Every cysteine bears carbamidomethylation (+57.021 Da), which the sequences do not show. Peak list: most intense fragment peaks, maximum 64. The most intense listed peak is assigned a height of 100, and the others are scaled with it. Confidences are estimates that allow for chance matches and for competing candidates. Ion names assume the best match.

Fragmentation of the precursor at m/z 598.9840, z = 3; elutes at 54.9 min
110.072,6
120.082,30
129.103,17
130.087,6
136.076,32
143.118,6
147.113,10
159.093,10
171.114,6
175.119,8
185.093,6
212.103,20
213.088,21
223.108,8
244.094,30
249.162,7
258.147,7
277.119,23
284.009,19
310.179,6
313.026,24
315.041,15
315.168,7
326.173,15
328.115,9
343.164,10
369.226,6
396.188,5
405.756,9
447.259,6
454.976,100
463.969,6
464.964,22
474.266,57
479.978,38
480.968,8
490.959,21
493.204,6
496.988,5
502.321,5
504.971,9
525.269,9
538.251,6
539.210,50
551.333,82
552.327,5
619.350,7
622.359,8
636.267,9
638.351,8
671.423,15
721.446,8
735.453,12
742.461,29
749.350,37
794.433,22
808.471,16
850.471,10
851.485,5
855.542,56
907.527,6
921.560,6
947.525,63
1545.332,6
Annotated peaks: y1+ (147.113), y2+ (310.179), y5+ (622.359), y7+ (850.471), y8+ (947.525), y8++ (474.266), b2+ (212.103), b5+ (539.210), b6+ (636.267), b7+ (749.350), y1-H2O+ (129.103), y1-NH3+ (130.087), int DPL (326.173), int PDD (328.115), int PDIAQ (525.269), int PDDPL (538.251), int PDIAQI (638.351), immonium Y (136.076)
Proposed sequence: PNPDDPLVPDIAQIYK (prob. 0.99)
Molecular formula: C82H127N19O26 | Calculated mass: 1793.9200 Da | Error: +5.7 ppm | Share of listed intensity explained: 33% | Neutral mass: 1793.930 Da

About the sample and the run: The sample under study is from Homo sapiens. Fragmentation | HCD.